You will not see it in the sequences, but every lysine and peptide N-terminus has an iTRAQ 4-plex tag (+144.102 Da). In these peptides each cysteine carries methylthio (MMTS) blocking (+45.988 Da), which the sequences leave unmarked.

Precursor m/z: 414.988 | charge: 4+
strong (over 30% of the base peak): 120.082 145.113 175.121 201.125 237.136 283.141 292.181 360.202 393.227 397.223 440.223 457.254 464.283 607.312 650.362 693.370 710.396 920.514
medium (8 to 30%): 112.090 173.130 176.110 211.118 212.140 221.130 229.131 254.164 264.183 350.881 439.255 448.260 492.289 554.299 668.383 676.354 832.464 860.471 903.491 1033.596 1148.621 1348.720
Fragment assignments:
m/z 120.08: imm. F
m/z 173.13: int. TV-CO
m/z 175.12: y1
m/z 201.13: int. TV
m/z 229.13: y4(2+)
m/z 254.16: int. RP
m/z 264.18: a1
m/z 283.14: int. PGQ
m/z 292.18: b1
m/z 350.88: y9(3+)
m/z 360.20: y3
m/z 393.23: b2
m/z 440.22: y4-NH3
m/z 457.25: y4
m/z 492.29: b3
m/z 607.31: b4
m/z 693.37: y6-NH3
m/z 710.40: y6
m/z 920.51: y8-NH3
m/z 1033.60: y9-NH3
m/z 1148.62: y10-NH3
m/z 1348.72: y12-NH3
Best hit: FTVDLARPRPGQR
Probability correct: 99%
Modified residues: only the fixed ones
Matched intensity: 66%
Bonds covered: 8 of 12
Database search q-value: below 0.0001
Organism: Acidithiobacillus ferrooxidans
Neutral mass: 1655.923 Da
Order taken from the database: L5-R7, P8-R9, G11-Q12

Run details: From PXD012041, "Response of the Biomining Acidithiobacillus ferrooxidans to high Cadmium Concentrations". Sample: Acidithiobacillus ferrooxidans ATCC 53993. Sample details: strain: ATCC 53993; material: cells; itraq mix: control (114), adapted to 100 mM CdSO4 (115), 60 min shock in 75 mM CdSO4 (116). The digesting enzyme was trypsin. What were the spectra measured on? TripleTOF 5600.